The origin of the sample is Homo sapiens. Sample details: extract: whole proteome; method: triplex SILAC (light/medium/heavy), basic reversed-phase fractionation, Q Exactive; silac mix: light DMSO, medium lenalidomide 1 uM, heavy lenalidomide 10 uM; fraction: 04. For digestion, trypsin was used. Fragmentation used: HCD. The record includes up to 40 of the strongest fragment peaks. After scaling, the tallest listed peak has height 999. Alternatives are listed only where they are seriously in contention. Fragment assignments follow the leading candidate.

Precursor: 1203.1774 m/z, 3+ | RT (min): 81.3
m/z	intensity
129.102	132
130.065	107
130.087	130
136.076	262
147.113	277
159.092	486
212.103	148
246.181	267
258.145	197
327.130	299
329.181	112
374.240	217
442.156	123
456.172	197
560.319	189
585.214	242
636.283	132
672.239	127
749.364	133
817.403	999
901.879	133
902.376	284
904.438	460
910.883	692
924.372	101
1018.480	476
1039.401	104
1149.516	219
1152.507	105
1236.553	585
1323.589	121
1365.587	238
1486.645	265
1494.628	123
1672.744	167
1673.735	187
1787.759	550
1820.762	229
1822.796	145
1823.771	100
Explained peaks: 147.113 (y1) | 246.181 (y2) | 374.240 (y3) | 560.319 (y4) | 817.403 (y6) | 904.438 (y7) | 1018.480 (y8) | 1149.516 (y9) | 1365.587 (y11) | 1494.628 (y12) | 1820.762 (y15) | 910.883 (y15++) | 258.145 (b3) | 329.181 (b4) | 636.283 (b6) | 749.364 (b7) | 1236.553 (b11) | 1323.589 (b12) | 1486.645 (b13) | 1672.744 (b14) | 1787.759 (b15) | 129.102 (y1-H2O) | 130.087 (y1-NH3) | 901.879 (y15-H2O++) | 902.376 (y15-NH3++) | 212.103 (internal PN) | 327.130 (internal DPN) | 442.156 (internal DPND) | 456.172 (internal PNDE) | 585.214 (internal PNDEE) | 136.076 (Imm-Y) | 159.092 (Imm-W) | 1673.735 (b14 M+1)
First choice: SGIAC[+57.0215]FLKEDDSYWDPNDEESMNSPC[+57.0215]WQVK
Confidence in the match: 0.99
Calculated monoisotopic mass: 3606.5014 Da
Precursor error: +2.5 ppm
Bond coverage: 19 of 29
From protein: Tumor necrosis factor ligand superfamily member 10 (TNFSF10, P50591)
Taxon: Homo sapiens
Order taken from the database: S1-I3, C5-F6, K8-D11, P16-D18, E20-S21, P25-C26